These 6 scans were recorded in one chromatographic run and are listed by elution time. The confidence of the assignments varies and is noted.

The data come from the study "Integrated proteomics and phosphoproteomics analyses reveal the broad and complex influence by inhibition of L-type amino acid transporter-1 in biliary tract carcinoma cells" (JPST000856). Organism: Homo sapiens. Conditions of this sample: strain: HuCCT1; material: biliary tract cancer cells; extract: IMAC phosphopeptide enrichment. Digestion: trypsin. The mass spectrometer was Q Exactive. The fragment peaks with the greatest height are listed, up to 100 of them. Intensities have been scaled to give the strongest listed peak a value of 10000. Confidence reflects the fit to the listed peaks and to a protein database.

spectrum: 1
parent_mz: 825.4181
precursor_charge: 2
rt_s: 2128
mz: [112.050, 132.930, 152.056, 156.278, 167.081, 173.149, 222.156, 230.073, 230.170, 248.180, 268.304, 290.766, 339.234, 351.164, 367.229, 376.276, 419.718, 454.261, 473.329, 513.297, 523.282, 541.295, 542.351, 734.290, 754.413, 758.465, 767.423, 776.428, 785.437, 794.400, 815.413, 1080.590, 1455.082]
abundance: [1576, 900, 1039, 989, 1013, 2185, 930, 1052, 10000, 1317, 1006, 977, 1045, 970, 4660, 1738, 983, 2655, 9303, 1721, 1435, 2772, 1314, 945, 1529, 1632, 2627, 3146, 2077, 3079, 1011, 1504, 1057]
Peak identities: 230.170 is cleaved tag, 339.234 is a1, 367.229 is b1, 376.276 is y1, 454.261 is b2, 473.329 is y2, 513.297 is a3, 523.282 is b3-H2O, 541.295 is b3, 542.351 is y3-H2O, 758.465 is y5, 776.428 is prec-H3PO4²⁺, 794.400 is b6-H3PO4
Top candidate: (+229.16)-HSSPSS(+79.97)PTSPK(+229.16) - 0.50; or (+229.16)-HSSPSSPTS(+79.97)PK(+229.16) - 0.40; or (+229.16)-HSSPS(+79.97)SPTSPK(+229.16) - 0.05

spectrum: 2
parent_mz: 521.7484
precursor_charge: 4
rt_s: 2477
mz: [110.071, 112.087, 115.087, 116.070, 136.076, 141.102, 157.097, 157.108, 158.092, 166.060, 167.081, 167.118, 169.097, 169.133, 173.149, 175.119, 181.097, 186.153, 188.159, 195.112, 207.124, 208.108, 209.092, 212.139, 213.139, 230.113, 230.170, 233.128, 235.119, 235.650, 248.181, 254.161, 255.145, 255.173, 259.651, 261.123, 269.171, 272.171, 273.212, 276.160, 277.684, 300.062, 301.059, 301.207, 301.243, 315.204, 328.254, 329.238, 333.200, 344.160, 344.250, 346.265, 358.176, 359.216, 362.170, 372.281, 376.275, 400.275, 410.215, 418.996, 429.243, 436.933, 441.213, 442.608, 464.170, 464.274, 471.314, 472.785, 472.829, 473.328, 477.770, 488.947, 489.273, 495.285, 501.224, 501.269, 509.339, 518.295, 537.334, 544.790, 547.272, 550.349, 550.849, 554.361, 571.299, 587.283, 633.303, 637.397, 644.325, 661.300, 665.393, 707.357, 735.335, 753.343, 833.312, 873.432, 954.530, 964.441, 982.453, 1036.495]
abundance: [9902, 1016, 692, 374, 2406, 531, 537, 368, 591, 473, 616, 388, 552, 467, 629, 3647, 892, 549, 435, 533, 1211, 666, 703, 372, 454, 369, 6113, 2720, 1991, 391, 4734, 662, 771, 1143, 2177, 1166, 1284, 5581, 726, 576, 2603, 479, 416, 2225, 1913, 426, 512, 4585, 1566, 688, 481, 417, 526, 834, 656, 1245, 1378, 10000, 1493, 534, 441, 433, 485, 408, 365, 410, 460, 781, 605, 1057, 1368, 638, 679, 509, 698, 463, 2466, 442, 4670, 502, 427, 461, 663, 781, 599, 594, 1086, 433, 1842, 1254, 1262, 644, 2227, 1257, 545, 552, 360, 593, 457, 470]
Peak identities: 110.071 is immonium H, 112.087 is immonium R-NH3, 136.076 is immonium Y, 157.108 is y1-H2O, 158.092 is y1-NH3, 167.118 is int PP-CO, 175.119 is y1, 195.112 is int PP, 207.124 is int PH-CO, 230.113 is int TQ, 230.170 is cleaved tag, 233.128 is int PY-CO, 235.119 is int PH, 254.161 is y2-H2O, 255.145 is y2-NH3, 261.123 is int PY, 269.171 is b3²⁺, 272.171 is y2, 301.243 is a1, 329.238 is b1, 333.200 is b4²⁺, 344.160 is int PYT-H2O, 358.176 is int PPY, 362.170 is int PYT, 372.281 is a2, 400.275 is b2, 501.224 is y4-H3PO4, 509.339 is a3, 537.334 is b3, 587.283 is int PPYTQ, 637.397 is a4, 665.393 is b4, 735.335 is y6-H3PO4, 833.312 is y6, 964.441 is y8-H3PO4
Top candidate: (+229.16)-VAHQPPYTQPHC(+57.02)S(+79.97)PR - 0.98
Modifications: a TMT 6/10/11-plex tag on the N-terminus, carbamidomethylation on C12 and phosphorylation on S13; Residues whose order the peaks leave open: P5-Q9, P10-S13

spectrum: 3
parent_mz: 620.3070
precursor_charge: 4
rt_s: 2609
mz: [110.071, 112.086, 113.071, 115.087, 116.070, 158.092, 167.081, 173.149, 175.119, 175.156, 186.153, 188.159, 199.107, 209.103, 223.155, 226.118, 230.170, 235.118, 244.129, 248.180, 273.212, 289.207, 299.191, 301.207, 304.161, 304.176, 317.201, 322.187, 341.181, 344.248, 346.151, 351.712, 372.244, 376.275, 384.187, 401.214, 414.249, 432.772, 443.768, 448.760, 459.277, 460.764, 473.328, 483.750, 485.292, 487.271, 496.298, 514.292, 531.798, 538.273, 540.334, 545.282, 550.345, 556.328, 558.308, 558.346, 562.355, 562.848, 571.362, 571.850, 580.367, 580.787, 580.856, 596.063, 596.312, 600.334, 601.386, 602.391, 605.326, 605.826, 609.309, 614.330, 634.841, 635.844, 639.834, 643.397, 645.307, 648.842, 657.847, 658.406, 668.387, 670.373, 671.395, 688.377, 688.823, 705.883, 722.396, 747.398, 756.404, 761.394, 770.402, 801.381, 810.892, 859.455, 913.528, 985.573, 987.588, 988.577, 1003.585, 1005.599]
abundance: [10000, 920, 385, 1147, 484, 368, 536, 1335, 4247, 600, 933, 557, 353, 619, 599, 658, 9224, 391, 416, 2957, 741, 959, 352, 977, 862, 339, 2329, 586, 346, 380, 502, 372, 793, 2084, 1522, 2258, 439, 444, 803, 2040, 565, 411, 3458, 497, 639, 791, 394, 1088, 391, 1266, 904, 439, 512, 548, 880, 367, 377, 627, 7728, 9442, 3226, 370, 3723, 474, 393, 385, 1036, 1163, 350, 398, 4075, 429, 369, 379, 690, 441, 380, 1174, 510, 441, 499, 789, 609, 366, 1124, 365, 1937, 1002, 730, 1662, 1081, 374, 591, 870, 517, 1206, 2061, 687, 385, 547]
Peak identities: 110.071 is immonium H, 112.086 is immonium R-NH3, 158.092 is y1-NH3, 175.119 is y1, 230.170 is cleaved tag, 289.207 is a1, 304.161 is y2, 317.201 is b1, 322.187 is int HIA, 384.187 is y3-NH3, 401.214 is y3, 448.760 is b7-H3PO4²⁺, 538.273 is y4, 558.308 is b4, 580.787 is b9-H2O²⁺, 605.326 is b10-H3PO4²⁺, 605.826 is b10-H3PO4²⁺ 13C, 609.309 is y5, 643.397 is a5, 645.307 is b10-H2O²⁺, 648.842 is b11-H3PO4²⁺, 671.395 is b5, 688.823 is b11-H2O²⁺, 722.396 is y6, 761.394 is b13-H3PO4²⁺, 801.381 is b13-H2O²⁺, 859.455 is y7
Top candidate: (+229.16)-SPSGLRS(+79.97)PSESPQHIAHPER - 0.90
Modifications: a TMT 6/10/11-plex tag on the N-terminus and phosphorylation on S7; Residues whose order the peaks leave open: P2-G4, R6-Q13

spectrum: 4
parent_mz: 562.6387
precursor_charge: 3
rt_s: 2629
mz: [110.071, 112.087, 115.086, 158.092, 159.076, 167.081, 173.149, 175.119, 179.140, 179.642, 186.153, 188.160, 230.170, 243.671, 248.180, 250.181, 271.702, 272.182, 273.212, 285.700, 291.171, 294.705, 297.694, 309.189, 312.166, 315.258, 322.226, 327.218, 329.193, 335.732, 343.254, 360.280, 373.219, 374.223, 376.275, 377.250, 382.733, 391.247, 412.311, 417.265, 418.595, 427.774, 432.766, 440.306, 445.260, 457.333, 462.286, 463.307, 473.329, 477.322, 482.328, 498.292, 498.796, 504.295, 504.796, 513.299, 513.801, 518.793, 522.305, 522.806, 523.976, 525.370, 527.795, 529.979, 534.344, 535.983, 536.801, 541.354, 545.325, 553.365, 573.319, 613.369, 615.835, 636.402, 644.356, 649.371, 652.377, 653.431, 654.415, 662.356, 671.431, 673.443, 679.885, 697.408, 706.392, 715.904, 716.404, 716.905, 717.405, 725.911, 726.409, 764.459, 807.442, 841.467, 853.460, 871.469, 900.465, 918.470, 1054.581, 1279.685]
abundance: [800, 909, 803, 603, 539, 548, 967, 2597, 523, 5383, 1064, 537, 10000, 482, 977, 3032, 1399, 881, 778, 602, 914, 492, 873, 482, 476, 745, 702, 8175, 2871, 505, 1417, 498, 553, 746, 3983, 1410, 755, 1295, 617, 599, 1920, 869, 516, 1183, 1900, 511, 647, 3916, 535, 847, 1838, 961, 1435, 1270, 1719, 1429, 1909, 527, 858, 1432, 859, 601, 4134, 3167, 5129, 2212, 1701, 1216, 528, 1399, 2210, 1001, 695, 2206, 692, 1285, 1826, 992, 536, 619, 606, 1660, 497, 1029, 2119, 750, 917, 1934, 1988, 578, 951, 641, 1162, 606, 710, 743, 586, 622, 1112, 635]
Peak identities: 112.087 is immonium R-NH3, 230.170 is cleaved tag, 250.181 is b2²⁺, 285.700 is b3²⁺, 315.258 is a1, 327.218 is b4-H3PO4²⁺, 343.254 is b1, 376.275 is y1, 391.247 is b5-H3PO4²⁺, 463.307 is y2, 482.328 is b2-NH3, 527.795 is b8-H3PO4²⁺, 529.979 is prec-H3PO4³⁺, 534.344 is y3, 553.365 is b3-NH3, 649.371 is y4, 653.431 is b4-H3PO4, 706.392 is y5, 807.442 is y6, 918.470 is y7-NH3, 1054.581 is b8-H3PO4
Top candidate: (+229.16)-IRAT(+79.97)QTGDASK(+229.16) - 0.99
Modifications: a TMT 6/10/11-plex tag on the N-terminus, phosphorylation on T4 and a TMT 6/10/11-plex tag on K11; Residues whose order the peaks leave open: T4-Q5

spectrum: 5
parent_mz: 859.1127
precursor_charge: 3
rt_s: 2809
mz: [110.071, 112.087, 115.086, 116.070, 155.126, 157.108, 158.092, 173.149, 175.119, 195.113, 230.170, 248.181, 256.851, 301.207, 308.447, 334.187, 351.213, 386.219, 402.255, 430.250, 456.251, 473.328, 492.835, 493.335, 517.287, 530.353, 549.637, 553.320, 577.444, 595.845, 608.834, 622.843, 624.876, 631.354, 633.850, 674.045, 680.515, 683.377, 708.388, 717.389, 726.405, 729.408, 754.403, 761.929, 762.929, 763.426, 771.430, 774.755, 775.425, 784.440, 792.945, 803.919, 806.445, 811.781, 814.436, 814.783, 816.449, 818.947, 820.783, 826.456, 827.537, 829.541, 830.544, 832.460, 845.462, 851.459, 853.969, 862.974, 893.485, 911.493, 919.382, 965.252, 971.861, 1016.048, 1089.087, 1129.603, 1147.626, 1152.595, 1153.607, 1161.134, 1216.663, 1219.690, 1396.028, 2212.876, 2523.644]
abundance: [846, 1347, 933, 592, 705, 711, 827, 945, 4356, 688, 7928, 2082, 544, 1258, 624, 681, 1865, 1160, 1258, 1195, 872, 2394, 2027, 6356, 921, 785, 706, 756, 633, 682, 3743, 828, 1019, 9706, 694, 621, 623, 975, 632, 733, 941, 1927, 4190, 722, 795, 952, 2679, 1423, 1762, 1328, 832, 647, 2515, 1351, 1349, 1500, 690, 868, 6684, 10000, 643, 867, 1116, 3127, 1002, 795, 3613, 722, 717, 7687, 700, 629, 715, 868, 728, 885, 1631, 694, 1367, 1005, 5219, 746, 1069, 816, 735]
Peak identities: 112.087 is immonium R-NH3, 157.108 is y1-H2O, 158.092 is y1-NH3, 175.119 is y1, 195.113 is int PP, 230.170 is cleaved tag, 301.207 is b1, 351.213 is int RPP, 386.219 is b6²⁺, 402.255 is a2, 430.250 is b2, 456.251 is y9²⁺, 608.834 is b11-H3PO4²⁺, 622.843 is y12-NH3²⁺, 631.354 is y12²⁺, 708.388 is y14-H3PO4²⁺, 717.389 is y7, 754.403 is b6-NH3, 771.430 is b6, 814.436 is y8, 826.456 is prec-H3PO4³⁺, 832.460 is b15-H3PO4²⁺, 851.459 is b7-NH3, 853.969 is y17-H3PO4²⁺, 893.485 is y9-H2O, 911.493 is y9, 1089.087 is y22-H3PO4²⁺, 1147.626 is y11-NH3, 1216.663 is b11-H3PO4
Top candidate: (+229.16)-AEGAGRPPPAT(+79.97)PPRPPPSTSAVR - 0.90
Modifications: a TMT 6/10/11-plex tag on the N-terminus and phosphorylation on T11; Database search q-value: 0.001; Residues whose order the peaks leave open: G3-R6, P7-T11, P12-R14, P17-V22

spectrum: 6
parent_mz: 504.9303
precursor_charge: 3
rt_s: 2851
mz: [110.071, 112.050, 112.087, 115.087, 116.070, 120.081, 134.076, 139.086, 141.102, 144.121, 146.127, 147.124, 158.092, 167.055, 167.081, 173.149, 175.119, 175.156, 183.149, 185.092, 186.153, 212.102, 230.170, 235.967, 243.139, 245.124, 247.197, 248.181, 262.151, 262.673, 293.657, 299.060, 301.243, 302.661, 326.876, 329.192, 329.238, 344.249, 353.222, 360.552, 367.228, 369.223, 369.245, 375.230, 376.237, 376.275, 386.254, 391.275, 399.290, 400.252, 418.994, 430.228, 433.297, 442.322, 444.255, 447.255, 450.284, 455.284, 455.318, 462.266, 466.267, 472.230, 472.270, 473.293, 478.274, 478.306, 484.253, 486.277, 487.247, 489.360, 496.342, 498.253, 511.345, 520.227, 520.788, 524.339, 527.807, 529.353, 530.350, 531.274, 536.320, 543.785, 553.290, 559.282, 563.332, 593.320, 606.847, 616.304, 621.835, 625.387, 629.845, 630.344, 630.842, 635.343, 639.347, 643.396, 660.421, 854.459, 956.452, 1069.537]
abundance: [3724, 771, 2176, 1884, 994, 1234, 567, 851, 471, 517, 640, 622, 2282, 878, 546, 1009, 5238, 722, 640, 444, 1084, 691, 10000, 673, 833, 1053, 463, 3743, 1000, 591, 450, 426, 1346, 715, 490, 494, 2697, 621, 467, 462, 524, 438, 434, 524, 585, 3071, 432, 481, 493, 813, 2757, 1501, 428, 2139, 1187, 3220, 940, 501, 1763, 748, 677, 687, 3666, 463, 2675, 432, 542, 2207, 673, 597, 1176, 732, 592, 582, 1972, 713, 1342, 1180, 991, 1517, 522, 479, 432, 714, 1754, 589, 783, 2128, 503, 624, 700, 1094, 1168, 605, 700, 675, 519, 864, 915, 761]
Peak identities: 112.087 is immonium R-NH3, 158.092 is y1-NH3, 175.119 is y1, 230.170 is cleaved tag, 245.124 is y2-NH3, 262.151 is y2, 301.243 is a1, 329.238 is b1, 375.230 is y3, 400.252 is b5²⁺, 442.322 is b2, 444.255 is y4-H3PO4, 472.270 is prec-H3PO4³⁺, 486.277 is b7²⁺, 487.247 is y9-H3PO4²⁺, 511.345 is b3-H2O, 520.788 is b8-H3PO4²⁺, 529.353 is b3, 543.785 is y10-H3PO4²⁺, 559.282 is y5-H3PO4, 616.304 is y6-H3PO4, 625.387 is b4-H2O, 643.396 is b4
Top candidate: (+229.16)-VLSNRGDS(+79.97)LSR - 0.99
Modifications: a TMT 6/10/11-plex tag on the N-terminus and phosphorylation on S8; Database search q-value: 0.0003; Residues whose order the peaks leave open: G6-D7